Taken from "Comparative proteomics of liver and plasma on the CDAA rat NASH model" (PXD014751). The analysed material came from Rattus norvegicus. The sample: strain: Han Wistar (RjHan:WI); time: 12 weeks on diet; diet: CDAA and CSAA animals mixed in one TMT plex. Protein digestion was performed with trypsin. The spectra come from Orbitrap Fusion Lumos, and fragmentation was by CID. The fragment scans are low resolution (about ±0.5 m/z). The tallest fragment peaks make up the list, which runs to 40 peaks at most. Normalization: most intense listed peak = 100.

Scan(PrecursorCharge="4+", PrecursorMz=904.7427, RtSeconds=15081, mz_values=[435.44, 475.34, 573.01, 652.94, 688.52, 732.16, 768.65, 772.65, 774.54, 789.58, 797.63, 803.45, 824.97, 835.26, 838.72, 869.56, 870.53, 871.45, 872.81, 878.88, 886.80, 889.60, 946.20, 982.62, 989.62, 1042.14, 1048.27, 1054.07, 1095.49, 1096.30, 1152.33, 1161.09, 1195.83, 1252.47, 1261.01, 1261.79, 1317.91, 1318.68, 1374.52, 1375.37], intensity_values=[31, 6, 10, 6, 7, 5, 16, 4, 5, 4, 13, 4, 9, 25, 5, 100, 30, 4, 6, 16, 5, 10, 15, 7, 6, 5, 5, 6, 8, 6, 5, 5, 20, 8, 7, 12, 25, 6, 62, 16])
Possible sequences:
* [+229.1629]-EHTFSSLLC[+57.0215]ASDAELSETLSLLLPPTVVK[+229.1629] | 0.99
PTMs: a TMT 6/10/11-plex tag on the N-terminus, carbamidomethylation on C9 and a TMT 6/10/11-plex tag on K29
Calculated mass: 3614.9523 Da
Mass error: -2.9 ppm
Matched intensity: 69%
Neutral mass: 3614.942 Da
Order not fixed by the main ion series: E1-L8, S11-D12, T18-L19, S20-L21, P24-V27, V28-K29
Fragment annotation:
ion	m/z
y2 +VK[+229.1629]	475.34
y6	869.56
y6 2+	435.44
y7 +L	982.62
b8 2+	573.01
b9 2+ +C[+57.0215]	652.94
b10 2+ +A	688.52
b12 2+ +SD	789.58
b13 2+ +A	824.97
b14 2+ +E	889.60
b15 2+ +L	946.20
b16 2+ +S	989.62
b17 2+ +E	1054.07
b19 2+ +TL	1161.09
b21 2+ +SL	1261.01
b22 2+ +L	1317.91
b23 2+ +L	1374.52
b18-H2O 2+	1095.49
b20-H2O 2+	1195.83
a5	803.45
y6 isotope	870.53